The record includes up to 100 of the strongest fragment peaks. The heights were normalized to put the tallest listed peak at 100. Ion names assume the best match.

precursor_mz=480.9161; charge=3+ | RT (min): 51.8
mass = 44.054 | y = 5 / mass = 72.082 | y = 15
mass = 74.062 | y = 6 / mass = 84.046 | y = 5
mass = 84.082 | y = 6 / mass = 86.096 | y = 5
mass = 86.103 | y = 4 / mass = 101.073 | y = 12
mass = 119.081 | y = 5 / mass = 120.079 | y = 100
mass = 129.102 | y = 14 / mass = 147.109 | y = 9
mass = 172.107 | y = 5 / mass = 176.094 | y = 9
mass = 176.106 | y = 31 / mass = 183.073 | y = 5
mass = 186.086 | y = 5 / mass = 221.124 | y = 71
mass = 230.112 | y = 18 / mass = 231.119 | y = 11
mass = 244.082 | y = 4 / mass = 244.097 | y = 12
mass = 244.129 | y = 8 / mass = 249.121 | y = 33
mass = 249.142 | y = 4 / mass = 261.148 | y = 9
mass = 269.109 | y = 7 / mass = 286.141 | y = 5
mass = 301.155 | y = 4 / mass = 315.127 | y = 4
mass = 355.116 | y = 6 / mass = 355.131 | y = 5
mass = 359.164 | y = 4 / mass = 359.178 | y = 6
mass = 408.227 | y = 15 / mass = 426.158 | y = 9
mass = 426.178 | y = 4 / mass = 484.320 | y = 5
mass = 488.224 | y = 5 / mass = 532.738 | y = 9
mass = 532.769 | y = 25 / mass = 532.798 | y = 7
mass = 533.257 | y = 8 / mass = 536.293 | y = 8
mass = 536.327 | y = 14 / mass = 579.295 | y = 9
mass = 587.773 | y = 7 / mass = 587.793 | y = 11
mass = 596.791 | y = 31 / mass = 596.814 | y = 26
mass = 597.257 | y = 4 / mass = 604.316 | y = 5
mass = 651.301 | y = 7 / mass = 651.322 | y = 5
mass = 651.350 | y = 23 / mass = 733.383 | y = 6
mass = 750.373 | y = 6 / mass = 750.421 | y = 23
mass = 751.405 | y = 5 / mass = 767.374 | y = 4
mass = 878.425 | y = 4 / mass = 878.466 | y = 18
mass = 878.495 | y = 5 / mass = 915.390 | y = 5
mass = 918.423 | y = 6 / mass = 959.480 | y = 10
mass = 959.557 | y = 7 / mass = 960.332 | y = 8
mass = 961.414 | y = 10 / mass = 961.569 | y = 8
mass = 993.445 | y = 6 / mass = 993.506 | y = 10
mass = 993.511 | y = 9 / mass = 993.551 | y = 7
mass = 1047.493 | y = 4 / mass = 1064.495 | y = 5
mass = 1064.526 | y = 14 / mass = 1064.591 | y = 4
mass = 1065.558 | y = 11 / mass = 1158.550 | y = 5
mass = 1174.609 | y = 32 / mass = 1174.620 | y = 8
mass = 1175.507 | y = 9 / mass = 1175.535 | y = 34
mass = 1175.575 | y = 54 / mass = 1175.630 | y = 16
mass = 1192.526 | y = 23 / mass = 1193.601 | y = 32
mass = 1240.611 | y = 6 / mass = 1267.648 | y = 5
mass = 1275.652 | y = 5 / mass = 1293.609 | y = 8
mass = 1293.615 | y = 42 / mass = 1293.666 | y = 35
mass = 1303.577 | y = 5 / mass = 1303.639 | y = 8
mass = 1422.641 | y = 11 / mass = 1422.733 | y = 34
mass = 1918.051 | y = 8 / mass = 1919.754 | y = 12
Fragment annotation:
- y1, 147.109
- y1^2, 74.062
- y2, 261.148
- y3, 408.227
- y4, 536.327
- y5, 651.350
- y6, 750.421
- y8, 878.466
- y9, 993.506
- y10, 1064.526
- y10^2, 532.769
- y11^2, 596.791
- y12, 1293.666
- b2, 249.121
- y1-18, 129.102
- y2-17, 244.129
- y6-17, 733.383
- y10-17, 1047.493
- y11-18, 1174.609
- y11-17, 1175.575
- y11-18^2, 587.793
- y12-18, 1275.652
- b2-18, 231.119
- b3-18, 359.178
- a2, 221.124
- internal TQ, 230.112
- internal ADG, 244.097
- internal AVD, 286.141
- internal TQA, 301.155
- internal QAD, 315.127
- Imm-V, 72.082
- Imm-Q-17, 84.046
- Imm-K-17, 84.082
- Imm-Q, 101.073
- Imm-F, 120.079
Interpretation: FTQADGAVDKFNK [confident]
Mods: none | Precursor mass error: +15.2 ppm | Matched intensity: 52% | Bond coverage: 11 of 12 | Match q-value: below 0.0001 | Source protein: Large ribosomal subunit protein bL31B (rpmE2, A5VI29) | Protein positions: 64-76 | Taxon: Limosilactobacillus reuteri | Order taken from the database: G6-A7

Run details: The study characterizes membrane vesicles shed by Lactobacillus species and compares the protein content of purified vesicles with that of the producing cell pellets. Vesicles and pellets were harvested at 60 h from anaerobic MRS cultures in biological triplicate and analysed by shotgun proteomics. Cells removed by repeated centrifugation and 0.45 µm filtration; vesicles pelleted by ultracentrifugation. Pellets lysed by pressure in n-propanol/ammonium bicarbonate; pressure-cycling trypsin digestion; C18 nano-LC 180 min gradient, TripleTOF 5600 data-dependent MS/MS. The proteins underwent trypsin digestion. Measurements were performed with TripleTOF 5600 as the instrument.